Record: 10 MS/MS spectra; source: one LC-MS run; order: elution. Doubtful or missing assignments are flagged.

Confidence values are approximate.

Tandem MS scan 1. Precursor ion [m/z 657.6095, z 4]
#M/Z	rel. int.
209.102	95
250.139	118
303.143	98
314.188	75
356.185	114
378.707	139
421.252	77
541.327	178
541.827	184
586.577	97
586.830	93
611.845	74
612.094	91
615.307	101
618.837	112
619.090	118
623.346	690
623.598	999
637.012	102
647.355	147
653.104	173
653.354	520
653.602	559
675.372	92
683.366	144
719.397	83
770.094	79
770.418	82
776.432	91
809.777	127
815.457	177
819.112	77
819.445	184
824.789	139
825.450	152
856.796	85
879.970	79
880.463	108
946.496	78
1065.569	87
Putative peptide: RRGEKELLVPRSSTSPDRIFFH, very likely
Elemental formula: C116H187N37O33
Protein match: Alpha-1B-glycoprotein (A1BG, P04217)
Ions assigned:
| m/z | ion |
|---|---|
| 250.139 | b4++ |
| 303.143 | y2 |
| 314.188 | b5++ |
| 378.707 | b6++ |
| 541.327 | b9++ |
| 541.827 | b9++ 13C |
| 637.012 | b17+++ |
| 653.104 | precursor-H2O++++ |
| 653.354 | precursor-NH3++++ |
| 653.602 | precursor-NH3++++ 13C |
| 719.397 | y5 |
| 824.789 | b21+++ |
| 879.970 | y15++ |
| 946.496 | b17-NH3++ |

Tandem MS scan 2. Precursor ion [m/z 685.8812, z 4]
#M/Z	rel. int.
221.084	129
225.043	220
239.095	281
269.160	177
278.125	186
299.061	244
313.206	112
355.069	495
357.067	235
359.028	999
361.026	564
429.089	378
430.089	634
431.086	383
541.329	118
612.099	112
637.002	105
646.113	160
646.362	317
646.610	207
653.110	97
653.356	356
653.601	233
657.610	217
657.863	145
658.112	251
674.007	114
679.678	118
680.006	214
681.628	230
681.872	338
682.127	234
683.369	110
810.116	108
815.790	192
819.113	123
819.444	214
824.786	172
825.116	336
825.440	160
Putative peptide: RRGEKELLVPRSSTSPDRIFFHL, toss-up
Ions assigned:
| m/z | ion |
|---|---|
| 269.160 | y2 |
| 313.206 | b2 |
| 541.329 | b9++ |
| 637.002 | b17+++ |
| 681.628 | precursor-NH3++++ |
| 810.116 | y21+++ |
| 824.786 | b21+++ |
| 825.116 | b21+++ 13C |

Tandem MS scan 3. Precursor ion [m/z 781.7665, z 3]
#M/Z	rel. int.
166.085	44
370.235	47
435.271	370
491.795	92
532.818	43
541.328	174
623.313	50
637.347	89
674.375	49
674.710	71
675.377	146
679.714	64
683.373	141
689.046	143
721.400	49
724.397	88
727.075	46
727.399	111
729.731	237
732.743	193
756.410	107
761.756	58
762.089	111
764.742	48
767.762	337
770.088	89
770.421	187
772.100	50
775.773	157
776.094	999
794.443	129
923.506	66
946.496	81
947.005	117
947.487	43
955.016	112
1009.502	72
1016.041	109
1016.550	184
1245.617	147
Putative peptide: RRGEKELLVPRSSTSPDRIF, very likely
Elemental formula: C101H171N33O31
Protein match: Alpha-1B-glycoprotein (A1BG, P04217)
Ions assigned:
| m/z | ion |
|---|---|
| 166.085 | y1 |
| 370.235 | b3 |
| 435.271 | y3 |
| 491.795 | b8++ |
| 532.818 | b9-NH3++ |
| 541.328 | b9++ |
| 623.313 | y11-NH3++ |
| 729.731 | y19+++ |
| 756.410 | b6 |
| 775.773 | precursor-H2O+++ |
| 776.094 | precursor-NH3+++ |
| 794.443 | y14++ |
| 946.496 | b17-NH3++ |
| 947.005 | b17-NH3++ 13C |
| 955.016 | b17++ |
| 1009.502 | y9 |
| 1016.041 | y18++ |
| 1016.550 | y18++ 13C |
| 1245.617 | y11-NH3 |

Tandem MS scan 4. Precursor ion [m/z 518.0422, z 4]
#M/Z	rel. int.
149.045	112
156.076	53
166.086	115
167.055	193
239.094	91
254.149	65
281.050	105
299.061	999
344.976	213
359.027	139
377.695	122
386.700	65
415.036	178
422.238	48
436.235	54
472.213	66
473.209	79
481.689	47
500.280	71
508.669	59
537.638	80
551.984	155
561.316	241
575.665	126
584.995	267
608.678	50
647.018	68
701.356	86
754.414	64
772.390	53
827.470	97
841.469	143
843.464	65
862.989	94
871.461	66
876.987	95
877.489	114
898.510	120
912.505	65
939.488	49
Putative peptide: REGETKAVKTVRTPGAAANL, very likely
Elemental formula: C87H153N29O29
Protein match: Alpha-1B-glycoprotein (A1BG, P04217)
Ions assigned:
| m/z | ion |
|---|---|
| 377.695 | b7-H2O++ |
| 386.700 | b7++ |
| 436.235 | b8++ |
| 472.213 | b4 |
| 500.280 | b9++ |
| 537.638 | b15+++ |
| 561.316 | b16+++ |
| 584.995 | b17+++ |
| 608.678 | b18+++ |
| 701.356 | b6 |
| 772.390 | b7 |
| 841.469 | b16++ |
| 843.464 | a8 |
| 871.461 | b8 |
| 876.987 | b17++ |
| 877.489 | b17++ 13C |
| 912.505 | b18++ |

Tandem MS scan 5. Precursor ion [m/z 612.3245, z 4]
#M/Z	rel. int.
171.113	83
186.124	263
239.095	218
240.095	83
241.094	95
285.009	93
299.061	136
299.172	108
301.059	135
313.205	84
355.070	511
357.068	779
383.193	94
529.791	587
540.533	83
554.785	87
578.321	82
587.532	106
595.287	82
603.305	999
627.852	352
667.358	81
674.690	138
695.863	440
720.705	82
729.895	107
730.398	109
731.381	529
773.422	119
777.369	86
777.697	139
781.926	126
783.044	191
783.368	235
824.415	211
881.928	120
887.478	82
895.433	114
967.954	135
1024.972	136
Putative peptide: YTRDRLVPGPVFGSKDNFHGLA, toss-up
Ions assigned:
| m/z | ion |
|---|---|
| 529.791 | b9++ |
| 578.321 | b10++ |
| 627.852 | b11++ |
| 729.895 | b13++ |
| 730.398 | b13++ 13C |
| 773.422 | b14++ |
| 887.478 | b7-NH3 |

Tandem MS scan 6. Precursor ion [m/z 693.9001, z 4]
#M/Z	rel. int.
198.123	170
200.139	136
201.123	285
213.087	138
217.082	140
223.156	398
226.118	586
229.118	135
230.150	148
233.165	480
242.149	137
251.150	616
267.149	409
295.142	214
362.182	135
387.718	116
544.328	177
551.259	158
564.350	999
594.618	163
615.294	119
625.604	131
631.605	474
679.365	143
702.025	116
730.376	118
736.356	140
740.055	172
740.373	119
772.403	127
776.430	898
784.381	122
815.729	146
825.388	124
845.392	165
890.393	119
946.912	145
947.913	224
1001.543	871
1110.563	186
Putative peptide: HLEGNKLQVLGKDLLLPQPDLRYL, very likely
Elemental formula: C127H210N34O35
Protein match: Leucine-rich alpha-2-glycoprotein (LRG1, P02750)
Ions assigned:
| m/z | ion |
|---|---|
| 198.123 | internal PQ-CO |
| 201.123 | internal DL-CO |
| 213.087 | internal PD |
| 223.156 | a2 |
| 226.118 | internal PQ |
| 229.118 | internal DL |
| 242.149 | internal LQ |
| 251.150 | b2 |
| 362.182 | b3-H2O |
| 387.718 | b7-H2O++ |
| 551.259 | b5 |
| 564.350 | y4 |
| 776.430 | y6 |
| 1001.543 | y8 |

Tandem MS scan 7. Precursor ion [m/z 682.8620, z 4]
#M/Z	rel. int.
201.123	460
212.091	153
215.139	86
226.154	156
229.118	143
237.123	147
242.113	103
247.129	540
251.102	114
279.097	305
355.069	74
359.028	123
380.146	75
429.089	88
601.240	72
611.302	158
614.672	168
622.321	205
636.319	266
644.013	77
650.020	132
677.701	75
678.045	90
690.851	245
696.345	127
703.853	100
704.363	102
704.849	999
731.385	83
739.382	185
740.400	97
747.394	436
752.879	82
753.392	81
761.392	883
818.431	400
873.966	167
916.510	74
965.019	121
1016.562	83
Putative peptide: LENEDRRSASLHLPKLSITGTYDL, very likely
Elemental formula: C118H194N34O40
Protein match: Alpha-1-antitrypsin (SERPINA1, P01009)
Ions assigned:
| m/z | ion |
|---|---|
| 201.123 | internal SL |
| 215.139 | a2 |
| 226.154 | internal PK |
| 229.118 | y2-H2O |
| 247.129 | y2 |
| 251.102 | internal YD-CO |
| 279.097 | internal YD |
| 380.146 | internal TYD |
| 601.240 | b5 |
| 636.319 | b11++ |
| 704.849 | b12++ |
| 752.879 | b13-NH3++ |
| 761.392 | b13++ |
| 873.966 | b15++ |
| 965.019 | b17-H2O++ |

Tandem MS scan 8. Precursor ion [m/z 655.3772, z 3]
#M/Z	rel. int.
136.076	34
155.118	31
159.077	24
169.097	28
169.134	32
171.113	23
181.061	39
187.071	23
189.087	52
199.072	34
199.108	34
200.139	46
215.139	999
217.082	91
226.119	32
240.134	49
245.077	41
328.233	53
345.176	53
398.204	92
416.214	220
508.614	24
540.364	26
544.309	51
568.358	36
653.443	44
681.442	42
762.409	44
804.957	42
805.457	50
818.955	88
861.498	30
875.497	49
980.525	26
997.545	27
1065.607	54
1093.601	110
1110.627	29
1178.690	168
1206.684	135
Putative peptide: SEKAKPALEDLRQGLLPV, very likely
Elemental formula: C87H150N24O27
Protein match: Apolipoprotein A-I (APOA1, P02647)
Ions assigned:
| m/z | ion |
|---|---|
| 169.097 | internal PA |
| 171.113 | internal GL |
| 189.087 | a2 |
| 199.072 | b2-H2O |
| 200.139 | internal KA |
| 215.139 | y2 |
| 217.082 | b2 |
| 245.077 | internal ED |
| 328.233 | internal KAK |
| 345.176 | b3 |
| 398.204 | b4-H2O |
| 416.214 | b4 |
| 544.309 | b5 |
| 762.409 | b14++ |
| 818.955 | b15++ |
| 875.497 | b16++ |

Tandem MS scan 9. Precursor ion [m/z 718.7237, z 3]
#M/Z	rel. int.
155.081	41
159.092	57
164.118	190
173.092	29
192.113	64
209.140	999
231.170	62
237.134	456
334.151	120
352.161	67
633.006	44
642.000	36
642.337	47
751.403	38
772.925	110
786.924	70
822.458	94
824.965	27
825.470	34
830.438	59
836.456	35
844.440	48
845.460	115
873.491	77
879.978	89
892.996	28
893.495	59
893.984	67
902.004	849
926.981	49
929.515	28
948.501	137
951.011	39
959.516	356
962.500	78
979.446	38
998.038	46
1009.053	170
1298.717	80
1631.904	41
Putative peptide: HVDGPPPRPQLRATWSGAVL, very likely
Elemental formula: C97H152N30O26
Protein match: Alpha-1B-glycoprotein (A1BG, P04217)
Ions assigned:
| m/z | ion |
|---|---|
| 155.081 | internal GP |
| 159.092 | Imm-W |
| 173.092 | internal AT |
| 209.140 | a2 |
| 231.170 | y2 |
| 237.134 | b2 |
| 334.151 | b3-H2O |
| 352.161 | b3 |
| 824.965 | y15++ |
| 825.470 | y15++ 13C |
| 873.491 | y16++ |
| 892.996 | y17-H2O++ |
| 893.495 | y17-NH3++ |
| 902.004 | y17++ |
| 926.981 | b17++ |
| 951.011 | y18-NH3++ |
| 959.516 | y18++ |
| 962.500 | b18++ |
| 1009.053 | y19++ |
| 1298.717 | y12 |
| 1631.904 | y15-NH3 |

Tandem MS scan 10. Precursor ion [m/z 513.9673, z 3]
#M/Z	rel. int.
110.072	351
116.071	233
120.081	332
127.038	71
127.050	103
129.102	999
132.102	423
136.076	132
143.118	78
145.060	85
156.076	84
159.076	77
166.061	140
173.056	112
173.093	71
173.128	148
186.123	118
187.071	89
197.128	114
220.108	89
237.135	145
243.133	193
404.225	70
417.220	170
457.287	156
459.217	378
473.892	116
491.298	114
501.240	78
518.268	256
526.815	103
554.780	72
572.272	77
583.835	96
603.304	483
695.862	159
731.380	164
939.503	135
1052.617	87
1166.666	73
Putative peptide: VKTVRTPGAAANLEL, very likely
Elemental formula: C67H118N20O21
Protein match: Alpha-1B-glycoprotein (A1BG, P04217)
Ions assigned:
| m/z | ion |
|---|---|
| 132.102 | y1 |
| 243.133 | y2-H2O |
| 491.298 | b10++ |
| 526.815 | b11++ |
| 583.835 | b12++ |
| 1052.617 | b11 |
| 1166.666 | b12 |

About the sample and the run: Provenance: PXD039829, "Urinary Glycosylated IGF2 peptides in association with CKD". Organism: Homo sapiens. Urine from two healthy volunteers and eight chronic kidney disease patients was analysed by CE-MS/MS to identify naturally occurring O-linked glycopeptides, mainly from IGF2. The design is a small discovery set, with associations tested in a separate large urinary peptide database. Urine diluted with urea/NH4OH/SDS, 20 kDa ultrafiltration, PD-10 desalting, lyophilised, reconstituted in water; CE-MS/MS on Orbitrap Velos, positive mode, HCD top 20. Sample conditions: material: urine; method: CE-MS/MS, Orbitrap Velos, positive mode, HCD. The samples were not digested with a protease.